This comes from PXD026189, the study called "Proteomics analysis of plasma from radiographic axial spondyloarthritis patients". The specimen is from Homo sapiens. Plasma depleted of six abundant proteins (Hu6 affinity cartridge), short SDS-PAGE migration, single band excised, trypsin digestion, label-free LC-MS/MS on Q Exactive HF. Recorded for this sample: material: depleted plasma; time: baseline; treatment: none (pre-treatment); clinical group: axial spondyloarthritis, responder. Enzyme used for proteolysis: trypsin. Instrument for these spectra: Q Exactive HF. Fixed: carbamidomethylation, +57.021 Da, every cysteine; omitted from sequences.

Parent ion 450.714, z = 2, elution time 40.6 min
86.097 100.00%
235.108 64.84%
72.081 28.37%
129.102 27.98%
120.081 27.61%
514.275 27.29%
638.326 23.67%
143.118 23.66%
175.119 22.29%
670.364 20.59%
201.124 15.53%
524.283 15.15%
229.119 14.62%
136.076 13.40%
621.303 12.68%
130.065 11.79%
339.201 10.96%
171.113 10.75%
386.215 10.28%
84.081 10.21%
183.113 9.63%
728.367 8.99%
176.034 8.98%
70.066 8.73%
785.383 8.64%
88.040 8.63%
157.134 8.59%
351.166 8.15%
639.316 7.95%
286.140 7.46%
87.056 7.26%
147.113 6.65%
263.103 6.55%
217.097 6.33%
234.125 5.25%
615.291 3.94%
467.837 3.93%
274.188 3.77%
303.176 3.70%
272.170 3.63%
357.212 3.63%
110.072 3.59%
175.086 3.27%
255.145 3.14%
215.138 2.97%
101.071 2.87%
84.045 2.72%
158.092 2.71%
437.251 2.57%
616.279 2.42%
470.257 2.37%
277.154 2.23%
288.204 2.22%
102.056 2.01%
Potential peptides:
  DFNSYVR - 99%
Modified residues: none
Backbone bonds with an ion: 5 of 6
Measured neutral mass: 899.413 Da
Termini: one end was not made by the enzyme
Stretches of unproven order: D1-F2
Peak annotations:
86.097 100.00% ?
235.108 64.84% a2
72.081 28.37% Imm-V
129.102 27.98% ?
120.081 27.61% Imm-F
514.275 27.29% ?
638.326 23.67% y5
143.118 23.66% ?
175.119 22.29% y1
670.364 20.59% ?
201.124 15.53% ?
524.283 15.15% y4
229.119 14.62% ?
136.076 13.40% Imm-Y
621.303 12.68% y5-NH3
130.065 11.79% ?
339.201 10.96% ?
171.113 10.75% ?
386.215 10.28% ?
84.081 10.21% ?
183.113 9.63% ?
728.367 8.99% ?
176.034 8.98% ?
70.066 8.73% ?
785.383 8.64% ?
88.040 8.63% a1
157.134 8.59% ?
351.166 8.15% ?
639.316 7.95% ?
286.140 7.46% ?
87.056 7.26% Imm-N
147.113 6.65% ?
263.103 6.55% b2
217.097 6.33% ?
234.125 5.25% ?
615.291 3.94% ?
467.837 3.93% ?
274.188 3.77% y2
303.176 3.70% ?
272.170 3.63% ?
357.212 3.63% ?
110.072 3.59% ?
175.086 3.27% ?
255.145 3.14% ?
215.138 2.97% ?
101.071 2.87% ?
84.045 2.72% ?
158.092 2.71% y1-NH3
437.251 2.57% y3
616.279 2.42% ?
470.257 2.37% ?
277.154 2.23% ?
288.204 2.22% ?
102.056 2.01% ?